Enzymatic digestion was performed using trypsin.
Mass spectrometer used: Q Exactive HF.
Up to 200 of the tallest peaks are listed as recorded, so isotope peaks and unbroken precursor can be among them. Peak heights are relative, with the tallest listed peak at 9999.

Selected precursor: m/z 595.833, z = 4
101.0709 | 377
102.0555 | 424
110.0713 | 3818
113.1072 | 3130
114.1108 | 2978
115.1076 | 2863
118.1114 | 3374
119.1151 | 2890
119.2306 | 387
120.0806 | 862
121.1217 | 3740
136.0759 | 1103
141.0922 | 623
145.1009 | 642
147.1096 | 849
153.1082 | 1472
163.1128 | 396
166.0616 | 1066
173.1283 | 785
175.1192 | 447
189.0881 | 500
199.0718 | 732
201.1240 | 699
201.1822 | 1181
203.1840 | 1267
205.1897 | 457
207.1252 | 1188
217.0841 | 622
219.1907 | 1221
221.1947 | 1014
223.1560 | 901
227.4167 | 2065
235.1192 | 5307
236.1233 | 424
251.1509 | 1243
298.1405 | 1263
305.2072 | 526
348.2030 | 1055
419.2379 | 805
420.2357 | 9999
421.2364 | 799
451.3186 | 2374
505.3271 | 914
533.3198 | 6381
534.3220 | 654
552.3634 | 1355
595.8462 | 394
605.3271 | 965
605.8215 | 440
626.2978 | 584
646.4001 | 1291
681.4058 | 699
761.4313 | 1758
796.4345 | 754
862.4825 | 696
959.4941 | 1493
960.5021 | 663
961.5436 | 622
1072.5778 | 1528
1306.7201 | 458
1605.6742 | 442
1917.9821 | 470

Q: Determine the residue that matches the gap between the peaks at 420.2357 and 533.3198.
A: The gap equals 113.0841 and corresponds to leucine or isoleucine (L/I), which has a residue mass of 113.0841.

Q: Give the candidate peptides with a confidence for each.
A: [+304.2054]-DLLDTVLPHLYN[+0.9840]ETK[+304.2054] [99%]

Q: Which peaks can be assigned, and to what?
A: {"102.0555": "Imm-E", "110.0713": "Imm-H", "113.1072": "reporter", "114.1108": "reporter", "115.1076": "reporter", "118.1114": "reporter", "119.1151": "reporter", "121.1217": "reporter", "136.0759": "Imm-Y", "173.1283": "TV-CO internal", "201.1240": "TV internal", "207.1252": "PH-CO internal", "223.1560": "HL-CO internal", "235.1192": "PH internal", "236.1233": "PH internal 13C", "251.1509": "HL internal", "348.2030": "LPH internal", "420.2357": "b1", "421.2364": "b1 13C", "451.3186": "y1", "505.3271": "a2", "533.3198": "b2", "534.3220": "b2 13C", "552.3634": "y2", "605.3271": "y7++", "646.4001": "b3", "681.4058": "y3", "761.4313": "b4", "796.4345": "y4", "862.4825": "b5", "959.4941": "y5", "960.5021": "y5 13C", "961.5436": "b6", "1072.5778": "y6"}

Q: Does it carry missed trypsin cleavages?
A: No, none.

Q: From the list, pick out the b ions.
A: b1, b2, b3, b4, b5 and b6.

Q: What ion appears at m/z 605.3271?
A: Peak m/z 605.3271 -> y7++: the last 7 residues (HLYNETK), charge 2+.

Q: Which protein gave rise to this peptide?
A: TATA-binding protein interacting (TIP20) domain-containing protein (A0A8C2NHA8), residues 1092 to 1106; the same sequence is also encoded elsewhere (other genes: 5).